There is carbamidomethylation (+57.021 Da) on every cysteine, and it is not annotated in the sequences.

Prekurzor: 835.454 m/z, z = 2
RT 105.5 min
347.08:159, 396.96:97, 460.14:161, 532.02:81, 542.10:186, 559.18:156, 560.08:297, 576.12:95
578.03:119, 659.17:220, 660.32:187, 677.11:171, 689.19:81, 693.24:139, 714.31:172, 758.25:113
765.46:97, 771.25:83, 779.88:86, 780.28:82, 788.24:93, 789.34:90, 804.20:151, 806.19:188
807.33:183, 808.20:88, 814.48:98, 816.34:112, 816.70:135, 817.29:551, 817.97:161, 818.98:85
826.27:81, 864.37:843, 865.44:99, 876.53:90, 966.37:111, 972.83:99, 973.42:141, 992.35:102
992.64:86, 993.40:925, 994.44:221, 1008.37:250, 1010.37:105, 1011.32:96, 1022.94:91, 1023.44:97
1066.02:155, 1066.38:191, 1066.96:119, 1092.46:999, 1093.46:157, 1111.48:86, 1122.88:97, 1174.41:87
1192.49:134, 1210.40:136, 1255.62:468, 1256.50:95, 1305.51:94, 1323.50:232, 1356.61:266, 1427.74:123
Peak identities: 347.08 -> y3, 460.14 -> y4, 559.18 -> y5, 807.33 -> y7, 864.37 -> y8, 993.40 -> y9, 1092.46 -> y10, 1255.62 -> y11, 1356.61 -> y12, 1427.74 -> y13, 714.31 -> y13++, 578.03 -> b5, 677.11 -> b6, 806.19 -> b7, 1010.37 -> b9, 1111.48 -> b10, 1210.40 -> b11, 1323.50 -> b12, 396.96 -> b4-H2O, 560.08 -> b5-H2O, 659.17 -> b6-H2O, 788.24 -> b7-H2O, 992.35 -> b9-H2O, 1192.49 -> b11-H2O, 1305.51 -> b12-H2O, 826.27 -> parent-H2O++, 808.20 -> y7 M+1, 865.44 -> y8 M+1, 994.44 -> y9 M+1, 1093.46 -> y10 M+1, 1256.50 -> y11 M+1
Candidates:
#1 EIATYVEGFTVIVTK, confident, 99%
Calculated mass: 1668.8974 Da

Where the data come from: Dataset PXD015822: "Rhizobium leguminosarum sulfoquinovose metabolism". Sample origin: Rhizobium cf. leguminosarum. Experimental condition: material: whole cell lysate; treatment: sulfoquinovose. Enzymatic digestion was performed using trypsin. Fragmentation: CID; instrument: LTQ Orbitrap Elite. Fragment m/z values are accurate only to about 0.5.